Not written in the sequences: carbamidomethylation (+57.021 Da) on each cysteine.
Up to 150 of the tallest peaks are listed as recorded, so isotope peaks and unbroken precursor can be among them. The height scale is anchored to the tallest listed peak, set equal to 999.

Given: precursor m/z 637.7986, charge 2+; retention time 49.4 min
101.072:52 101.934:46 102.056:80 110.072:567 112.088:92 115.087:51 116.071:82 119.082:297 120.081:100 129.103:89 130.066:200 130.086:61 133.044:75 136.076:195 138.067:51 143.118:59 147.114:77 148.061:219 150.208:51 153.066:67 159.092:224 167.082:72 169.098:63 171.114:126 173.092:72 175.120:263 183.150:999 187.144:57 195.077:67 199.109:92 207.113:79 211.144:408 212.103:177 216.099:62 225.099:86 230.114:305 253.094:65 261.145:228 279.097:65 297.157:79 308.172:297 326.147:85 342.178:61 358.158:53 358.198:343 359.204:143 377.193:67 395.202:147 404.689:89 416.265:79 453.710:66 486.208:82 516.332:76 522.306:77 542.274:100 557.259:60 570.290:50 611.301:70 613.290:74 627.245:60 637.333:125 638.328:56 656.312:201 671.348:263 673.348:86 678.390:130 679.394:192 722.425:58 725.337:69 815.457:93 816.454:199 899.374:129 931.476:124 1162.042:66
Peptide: VAHSFNCTPIE
Probability correct: 99%
PTMs: only the fixed ones
Precursor mass error: +5.1 ppm
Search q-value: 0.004
Protein: Proliferation-associated protein 2G4 (PA2G4, Q9UQ80)
Location: 173-183
Taxon: Homo sapiens
Cleavage: one end was not made by the enzyme
Order not shown by the fragments: V1-A2, C7-T8
Ion assignments: y1 = 148.061 | y2 = 261.145 | y3 = 358.198 | b2 = 171.114 | b3 = 308.172 | b4 = 395.202 | b5 = 542.274 | b6 = 656.312 | b4-H2O = 377.193 | a2 = 143.118 | HSFN internal = 486.208 | imm(E) = 102.056 | imm(H) = 110.072 | imm(F) = 120.081 | imm(C(cam)) = 133.044 | y3 isotope = 359.204

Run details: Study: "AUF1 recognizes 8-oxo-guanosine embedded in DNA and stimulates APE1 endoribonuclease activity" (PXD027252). Material from Homo sapiens was analysed. The sample: treatment: bait: dsDNA with 8-oxo-riboG. The enzyme used for digestion was trypsin. The instrument in this experiment was Q Exactive; ions were fragmented by HCD.